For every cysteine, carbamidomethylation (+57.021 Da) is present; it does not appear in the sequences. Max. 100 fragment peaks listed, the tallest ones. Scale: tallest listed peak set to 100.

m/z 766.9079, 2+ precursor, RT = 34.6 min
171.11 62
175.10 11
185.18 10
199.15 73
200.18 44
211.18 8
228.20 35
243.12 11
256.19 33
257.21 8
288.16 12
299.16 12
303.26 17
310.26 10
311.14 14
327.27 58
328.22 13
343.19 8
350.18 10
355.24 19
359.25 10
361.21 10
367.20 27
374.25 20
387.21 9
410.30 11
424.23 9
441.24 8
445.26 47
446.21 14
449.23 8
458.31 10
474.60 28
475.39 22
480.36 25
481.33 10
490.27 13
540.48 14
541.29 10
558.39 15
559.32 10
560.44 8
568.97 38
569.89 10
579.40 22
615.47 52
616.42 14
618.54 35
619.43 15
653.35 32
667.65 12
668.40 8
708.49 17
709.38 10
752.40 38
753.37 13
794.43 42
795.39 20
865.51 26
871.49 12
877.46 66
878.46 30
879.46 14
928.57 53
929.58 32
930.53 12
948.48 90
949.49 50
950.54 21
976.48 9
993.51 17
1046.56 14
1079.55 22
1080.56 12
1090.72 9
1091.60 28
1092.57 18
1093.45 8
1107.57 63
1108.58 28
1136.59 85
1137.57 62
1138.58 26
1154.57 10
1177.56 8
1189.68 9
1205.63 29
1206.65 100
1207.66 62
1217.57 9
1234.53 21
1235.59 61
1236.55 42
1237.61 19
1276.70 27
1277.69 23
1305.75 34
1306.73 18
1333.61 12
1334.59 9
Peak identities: 175.10: y1 +R | 361.21: y3 +EG | 490.27: y4 +E | 653.35: y5 +Y | 752.40: y6 +V | 865.51: y7 +L | 993.51: y8 +Q | 1107.57: y9 +N | 1206.65: y10 +V | 1305.75: y11 +V | 228.20: b2 +NL | 327.27: b3 +V | 540.48: b5 +VN | 668.40: b6 +Q | 343.19: y3-H2O | 976.48: y8-NH3 | 211.18: b2-NH3 | 310.26: b3-NH3 | 1154.57: b10-H2O | 299.16: a3 | 753.37: y6 13C | 1108.58: y9 13C | 1207.66: y10 13C | 1306.73: y11 13C
Possible identities:
1) NLVVNQLVYEEGR (prob. 99%)
Error: +1.2 ppm
Share of listed intensity explained: 26%
Cleavages seen: 10 of 12
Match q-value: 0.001
Measured neutral mass: 1531.801 Da
Stretches of unproven order: N1-L2, E11-G12

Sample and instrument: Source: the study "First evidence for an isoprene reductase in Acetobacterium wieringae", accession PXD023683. Recorded for this sample: organism: enrichment culture (Acetobacterium wieringae and Comamonas sp.); material: cells; medium: H2/bicarbonate minimal medium; treatment: isoprene; time: 10 days. Proteins were digested with trypsin. Measured on Orbitrap Fusion Lumos (HCD). Fragment masses are of low resolution, good to about 0.5 m/z.